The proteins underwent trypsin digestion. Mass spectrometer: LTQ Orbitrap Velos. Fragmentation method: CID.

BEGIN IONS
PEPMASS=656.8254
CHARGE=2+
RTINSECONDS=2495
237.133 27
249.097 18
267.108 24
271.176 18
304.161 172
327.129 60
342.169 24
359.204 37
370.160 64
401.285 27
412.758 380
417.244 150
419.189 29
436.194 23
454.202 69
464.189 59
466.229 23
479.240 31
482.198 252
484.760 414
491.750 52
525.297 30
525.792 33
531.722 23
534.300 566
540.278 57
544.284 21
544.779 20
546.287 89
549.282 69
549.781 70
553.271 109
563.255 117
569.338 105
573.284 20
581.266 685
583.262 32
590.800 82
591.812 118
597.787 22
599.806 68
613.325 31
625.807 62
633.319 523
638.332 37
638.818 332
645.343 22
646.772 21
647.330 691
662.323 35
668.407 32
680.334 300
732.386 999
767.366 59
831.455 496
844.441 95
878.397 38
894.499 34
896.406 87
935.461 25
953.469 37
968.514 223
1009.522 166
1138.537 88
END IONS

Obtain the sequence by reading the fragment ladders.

Precursor (2+) at m/z 656.8254: neutral mass 1311.636 Da.

Take water plus a proton (19.018) as the start and read the y series from the C-terminus:
y2 304.161: +285.143 = a mass that would fit E + R, or V + W
y3 417.244: +113.083 = L/I
y4 546.287: +129.043 = E
y5 633.319: +87.032 = S
y6 732.386: +99.067 = V
y7 831.455: +99.069 = V
y8 968.514: +137.059 = H
Last y ion to whole peptide (MH+): 344.13 = an unread stretch

Reading from the N-terminal end, the b series starts at a proton (1.007):
b? 482.198: +481.191 = an unread stretch
b? 581.266: +99.068 = V
b? 680.334: +99.068 = V
b? 767.366: +87.032 = S
b? 896.406: +129.040 = E
b? 1138.537: +242.131 = a mass that would fit E + L/I, or K + N
Taking water and the last b ion from MH+ leaves 156.10 = R

The complement of y 304.161 lies 129.05 from b 1138.537: E

Result: <344.13>HVVSELER, incomplete where a mass is shown. Read L as L or I.

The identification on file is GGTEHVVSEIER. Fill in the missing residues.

344.13 = GGTE (calculated 344.133)
Whole peptide: calculated 1311.642 Da, measured 1311.636.

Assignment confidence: near certain, 99%
Identified fragments:
internal HV: 237.133
internal EH-18: 249.097
internal EH: 267.108
y2: 304.161
b4-18: 327.129
y3: 417.244
a5: 454.202
b5-18: 464.189
b5: 482.198
y8^2: 484.760
y9-18^2: 540.278
y4: 546.287
y9^2: 549.282
y9^2 M+1: 549.781
a6: 553.271
b6-18: 563.255
b6: 581.266
y10-18^2: 590.800
y10^2: 599.806
y5: 633.319
b7-18: 662.323
b7: 680.334
y6: 732.386
b8: 767.366
y7: 831.455
b9-18: 878.397
b9: 896.406
y8: 968.514
b11: 1138.537